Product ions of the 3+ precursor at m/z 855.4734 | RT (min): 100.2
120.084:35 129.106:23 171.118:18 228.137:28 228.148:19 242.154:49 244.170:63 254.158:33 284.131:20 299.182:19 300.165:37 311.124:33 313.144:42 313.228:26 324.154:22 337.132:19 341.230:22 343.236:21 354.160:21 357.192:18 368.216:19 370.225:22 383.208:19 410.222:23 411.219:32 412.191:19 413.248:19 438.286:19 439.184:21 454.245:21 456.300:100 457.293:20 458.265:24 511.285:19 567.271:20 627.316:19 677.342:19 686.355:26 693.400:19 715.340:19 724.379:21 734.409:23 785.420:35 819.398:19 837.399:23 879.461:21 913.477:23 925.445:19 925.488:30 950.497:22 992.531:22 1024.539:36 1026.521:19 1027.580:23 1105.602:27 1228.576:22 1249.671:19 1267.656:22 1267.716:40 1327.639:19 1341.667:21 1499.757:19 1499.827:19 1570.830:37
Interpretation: AAVLGGLLADIATMPLHWIYDVPK
Probability correct: 90%
PTMs: none
Calculated monoisotopic mass: 2563.3873 Da
Precursor mass error: +4.3 ppm
Protein's organism: Chlamydomonas reinhardtii
Annotation: 244.17 = y2 | 343.24 = y3 | 458.27 = y4 | 734.41 = y6 | 1267.72 = y10 | 1499.76 = y12 | 1570.83 = y13 | 1105.60 = y20++ | 242.15 = b3 | 1249.67 = y10-H2O

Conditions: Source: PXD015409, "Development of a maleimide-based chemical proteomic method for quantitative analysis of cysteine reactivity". Sample origin: Chlamydomonas reinhardtii. Experimental condition: strain: CC-2895 6145c mt-; genotype: wild type; material: cells; medium: Tris-acetate-phosphate (TAP); time: mid-log phase; treatment: N-propargylmaleimide labelling. Digestion enzyme: trypsin. Instrument of acquisition: TripleTOF 5600.